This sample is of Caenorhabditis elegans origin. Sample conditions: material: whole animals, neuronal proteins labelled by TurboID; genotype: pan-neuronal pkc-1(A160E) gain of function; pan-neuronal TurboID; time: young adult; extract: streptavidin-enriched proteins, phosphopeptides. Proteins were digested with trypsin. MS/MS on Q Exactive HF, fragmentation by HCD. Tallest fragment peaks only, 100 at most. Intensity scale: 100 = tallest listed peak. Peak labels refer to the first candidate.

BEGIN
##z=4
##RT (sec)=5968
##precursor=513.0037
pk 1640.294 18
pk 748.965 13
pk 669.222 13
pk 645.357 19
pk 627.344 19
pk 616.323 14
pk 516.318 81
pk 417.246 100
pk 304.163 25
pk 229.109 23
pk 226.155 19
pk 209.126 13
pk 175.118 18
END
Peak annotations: 175.118 = y1+, 209.126 = y3++, 226.155 = int. PK, 304.163 = y2+, 417.246 = y3+, 516.318 = y4+, 627.344 = y5-H2O+, 645.357 = y5+
Top hit: NAS[+79.9663]PKPPRS[+79.9663]PVLEVLER
Estimated confidence: very likely, 90%
Chemical formula: C83H143N25O31P2
Calculated mass: 2047.9857 Da
Bond coverage: 5 of 16
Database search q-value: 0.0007
From protein: AIP3 domain-containing protein (C14F11.4, B3WFT8)
Location: 316-332
Species: Caenorhabditis elegans
Precursor neutral mass: 2047.986 Da